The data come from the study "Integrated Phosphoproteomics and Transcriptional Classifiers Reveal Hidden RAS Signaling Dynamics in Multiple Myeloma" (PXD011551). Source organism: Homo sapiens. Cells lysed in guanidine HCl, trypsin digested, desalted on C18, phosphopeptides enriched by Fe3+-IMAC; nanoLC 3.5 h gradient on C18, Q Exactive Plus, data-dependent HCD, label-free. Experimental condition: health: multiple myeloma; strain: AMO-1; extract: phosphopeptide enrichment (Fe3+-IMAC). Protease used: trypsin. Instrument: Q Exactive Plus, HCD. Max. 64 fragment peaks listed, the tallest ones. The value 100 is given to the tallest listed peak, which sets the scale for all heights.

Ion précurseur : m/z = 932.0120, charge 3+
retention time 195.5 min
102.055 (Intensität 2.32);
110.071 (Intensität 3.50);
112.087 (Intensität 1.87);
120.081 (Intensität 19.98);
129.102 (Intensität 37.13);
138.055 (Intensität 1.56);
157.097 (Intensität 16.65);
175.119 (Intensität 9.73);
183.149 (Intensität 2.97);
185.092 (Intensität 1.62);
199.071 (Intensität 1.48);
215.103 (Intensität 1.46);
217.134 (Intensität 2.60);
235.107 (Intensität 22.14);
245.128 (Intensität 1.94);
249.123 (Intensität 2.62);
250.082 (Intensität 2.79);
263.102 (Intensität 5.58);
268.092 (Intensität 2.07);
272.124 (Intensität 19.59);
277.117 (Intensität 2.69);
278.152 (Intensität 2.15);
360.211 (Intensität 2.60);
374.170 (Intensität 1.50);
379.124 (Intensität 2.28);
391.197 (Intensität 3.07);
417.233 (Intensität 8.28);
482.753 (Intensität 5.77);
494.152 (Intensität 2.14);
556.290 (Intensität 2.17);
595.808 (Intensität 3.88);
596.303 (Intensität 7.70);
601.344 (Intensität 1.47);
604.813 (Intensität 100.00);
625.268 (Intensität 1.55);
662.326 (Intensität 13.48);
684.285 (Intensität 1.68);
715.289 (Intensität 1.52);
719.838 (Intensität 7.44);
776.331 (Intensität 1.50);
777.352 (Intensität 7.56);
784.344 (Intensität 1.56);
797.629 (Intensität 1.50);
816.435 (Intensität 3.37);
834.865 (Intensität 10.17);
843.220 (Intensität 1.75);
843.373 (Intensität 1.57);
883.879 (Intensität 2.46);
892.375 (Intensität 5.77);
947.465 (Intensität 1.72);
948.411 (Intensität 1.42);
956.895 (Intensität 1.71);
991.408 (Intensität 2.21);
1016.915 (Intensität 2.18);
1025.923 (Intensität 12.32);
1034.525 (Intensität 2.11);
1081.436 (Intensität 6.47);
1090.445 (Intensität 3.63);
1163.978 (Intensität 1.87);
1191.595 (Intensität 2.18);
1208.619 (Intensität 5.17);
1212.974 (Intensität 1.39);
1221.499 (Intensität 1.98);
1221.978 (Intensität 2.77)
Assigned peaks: 604.813 is y10++ | 129.102 is a2+ | 235.107 is internal-DF-CO | 120.081 is imm. F | 272.124 is b3+ | 157.097 is b2+ | 662.326 is y11++ | 834.865 is y14++ | 175.119 is y1+ | 417.233 is y7++ | 596.303 is y10-NH3++ | 777.352 is y13++ | 719.838 is y12++ | 482.753 is y8++ | 892.375 is y15++ | 263.102 is internal-DF | 1208.619 is y10+ | 595.808 is y10-H2O++ | 816.435 is y7-NH3+ | 277.117 is internal-FE | 249.123 is internal-FE-CO | 360.211 is y6++ | 217.134 is internal-PF-CO | 102.055 is imm. E | 991.408 is y17-H3PO4++ | 1191.595 is y10-NH3+ | 556.290 is y9++ | 245.128 is internal-PF | 112.087 is imm. R-NH3 | 947.465 is y8-NH3+ | 956.895 is y16++ | 601.344 is y5-NH3+ | 215.103 is internal-VD | 1212.974 is y20-H3PO4++
Likeliest peptide: GVDFES[+79.9663]S[+79.9663]EDDDDDPFMNTSSLRR
Assignment confidence: 99%
Theoretical neutral mass: 2793.0150 Da; Share of listed intensity explained: 82%; From protein: Double-strand break repair protein MRE11 (MRE11, P49959); Order not fixed by the main ion series: G1-V2, F4-S7, T18-R22